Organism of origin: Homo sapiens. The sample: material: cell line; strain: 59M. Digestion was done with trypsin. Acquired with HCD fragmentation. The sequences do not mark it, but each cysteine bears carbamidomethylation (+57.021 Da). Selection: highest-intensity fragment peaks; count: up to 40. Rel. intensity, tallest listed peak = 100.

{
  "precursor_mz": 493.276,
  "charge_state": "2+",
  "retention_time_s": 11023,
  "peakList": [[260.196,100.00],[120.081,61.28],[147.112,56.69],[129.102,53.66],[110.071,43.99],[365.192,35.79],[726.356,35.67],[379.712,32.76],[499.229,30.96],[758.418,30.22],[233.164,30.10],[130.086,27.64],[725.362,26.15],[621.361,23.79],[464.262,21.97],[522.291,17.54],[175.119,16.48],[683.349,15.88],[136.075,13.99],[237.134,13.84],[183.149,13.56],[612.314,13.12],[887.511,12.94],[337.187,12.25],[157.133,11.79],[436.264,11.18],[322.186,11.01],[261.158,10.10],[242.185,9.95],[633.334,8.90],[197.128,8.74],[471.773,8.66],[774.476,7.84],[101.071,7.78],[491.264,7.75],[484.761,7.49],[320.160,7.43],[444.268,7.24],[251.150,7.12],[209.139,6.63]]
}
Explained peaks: {"110.071": "imm. H", "120.081": "imm. F", "129.102": "y1-H2O", "130.086": "y1-NH3", "147.112": "y1", "209.139": "HV-CO internal", "237.134": "HV internal", "242.185": "y2-H2O", "251.150": "IH internal", "260.196": "y2", "365.192": "b3", "379.712": "y6++", "436.264": "a4", "464.262": "b4", "484.761": "precursor-NH3++", "499.229": "HVFD internal", "522.291": "y4", "621.361": "y5", "726.356": "b6", "758.418": "y6"}
Leading candidate: [Carbamyl]-AIHVFDLK
Assignment confidence: high
Competing matches: n/a
Molecular formula: C46H72N12O12 | Theoretical neutral mass: 984.5393 Da | Matched intensity: 71% | Measured neutral mass: 984.537 Da